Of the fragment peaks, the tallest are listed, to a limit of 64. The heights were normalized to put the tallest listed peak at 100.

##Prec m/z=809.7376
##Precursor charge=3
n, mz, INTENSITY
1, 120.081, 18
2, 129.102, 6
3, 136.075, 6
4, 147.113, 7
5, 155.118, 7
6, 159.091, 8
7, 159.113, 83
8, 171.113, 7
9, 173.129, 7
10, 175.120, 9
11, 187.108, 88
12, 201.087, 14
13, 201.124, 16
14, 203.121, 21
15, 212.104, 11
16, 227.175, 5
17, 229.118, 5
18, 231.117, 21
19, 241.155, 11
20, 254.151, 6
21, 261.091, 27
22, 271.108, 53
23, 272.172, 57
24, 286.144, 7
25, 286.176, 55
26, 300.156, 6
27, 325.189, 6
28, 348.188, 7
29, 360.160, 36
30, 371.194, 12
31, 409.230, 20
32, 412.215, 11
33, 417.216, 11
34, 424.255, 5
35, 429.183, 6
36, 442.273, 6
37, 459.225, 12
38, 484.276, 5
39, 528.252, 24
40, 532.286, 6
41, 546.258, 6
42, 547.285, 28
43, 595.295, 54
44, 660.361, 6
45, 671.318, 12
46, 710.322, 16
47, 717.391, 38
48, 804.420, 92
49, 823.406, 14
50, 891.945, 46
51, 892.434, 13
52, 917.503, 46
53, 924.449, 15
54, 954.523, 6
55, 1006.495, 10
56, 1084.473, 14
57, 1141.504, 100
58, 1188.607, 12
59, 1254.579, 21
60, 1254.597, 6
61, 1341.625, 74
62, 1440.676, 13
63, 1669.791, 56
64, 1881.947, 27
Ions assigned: y1 at 175.12, y2 at 272.17, y3 at 409.23, y5 at 595.30, y6 at 710.32, y7 at 823.41, y8 at 924.45, y9 at 1084.47, y10 at 1141.50, y11 at 1254.60, y12 at 1341.63, y12 2+ at 671.32, y13 at 1440.68, y16 at 1669.79, y17 2+ at 891.95, y18 at 1881.95, b2 at 187.11, b3 at 286.18, b4 at 417.22, b5 at 546.26, b5-H2O at 528.25, a2 at 159.11, int LG at 171.11, int SI-CO at 173.13, int SI at 201.12, int VM-CO at 203.12, int EV at 229.12, int VM at 231.12, int ME at 261.09, int VME at 360.16, int VVME at 459.23
Potential peptides:
1. SVVMEVLGTAVSIGC(+57.02)TIDGEHPR (almost certain, 99%)
Modified residues: carbamidomethylation on C15 | Matched intensity: 66% | Backbone bonds with an ion: 18 of 22 | Order not shown by the fragments: S1-V2, G8-A10, G19-E20

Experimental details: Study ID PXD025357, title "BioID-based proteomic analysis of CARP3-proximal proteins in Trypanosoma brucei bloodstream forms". Sample organism: Trypanosoma brucei. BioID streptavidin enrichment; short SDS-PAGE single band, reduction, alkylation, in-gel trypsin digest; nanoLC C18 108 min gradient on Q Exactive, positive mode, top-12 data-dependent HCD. Conditions of this sample: material: cells; time: bloodstream form. Digested with trypsin. Acquisition instrument: Q Exactive. Note that fragments of known charge are reported as if singly charged.